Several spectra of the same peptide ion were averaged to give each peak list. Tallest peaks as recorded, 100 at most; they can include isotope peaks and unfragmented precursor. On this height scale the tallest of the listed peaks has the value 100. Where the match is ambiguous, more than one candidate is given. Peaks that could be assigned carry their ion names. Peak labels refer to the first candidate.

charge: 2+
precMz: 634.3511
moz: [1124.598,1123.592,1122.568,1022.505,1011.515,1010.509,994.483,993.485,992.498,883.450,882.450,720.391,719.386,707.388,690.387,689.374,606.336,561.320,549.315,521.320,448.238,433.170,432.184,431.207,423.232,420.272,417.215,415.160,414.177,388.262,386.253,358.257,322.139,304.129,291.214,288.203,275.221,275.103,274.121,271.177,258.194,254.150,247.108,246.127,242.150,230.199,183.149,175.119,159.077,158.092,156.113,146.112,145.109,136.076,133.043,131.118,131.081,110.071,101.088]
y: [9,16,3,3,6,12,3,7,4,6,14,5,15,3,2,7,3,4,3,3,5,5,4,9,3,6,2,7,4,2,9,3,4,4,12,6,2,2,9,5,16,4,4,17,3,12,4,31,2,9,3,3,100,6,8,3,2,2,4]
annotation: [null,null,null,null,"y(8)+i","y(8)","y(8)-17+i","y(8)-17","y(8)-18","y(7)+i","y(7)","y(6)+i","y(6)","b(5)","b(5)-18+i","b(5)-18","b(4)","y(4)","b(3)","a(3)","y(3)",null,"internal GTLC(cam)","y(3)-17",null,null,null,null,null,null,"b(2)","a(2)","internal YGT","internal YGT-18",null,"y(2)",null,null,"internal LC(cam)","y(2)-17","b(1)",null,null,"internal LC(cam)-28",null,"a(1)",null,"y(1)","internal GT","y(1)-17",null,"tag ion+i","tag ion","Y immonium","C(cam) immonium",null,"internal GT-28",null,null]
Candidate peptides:
- (itraq4)-IQYGTLC(cam)IR (confidence 99%)
Modified residues: an iTRAQ 4-plex tag on the N-terminus and carbamidomethylation on C7 | Chemical formula: C53[13C]3H94N15[15N]O15S | Theoretical neutral mass: 1266.6876 Da | Matched intensity: 78% | Bonds covered: 8 of 8 | Stretches of unproven order: none

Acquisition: The origin of the sample is Arabidopsis thaliana. Fragmented using HCD.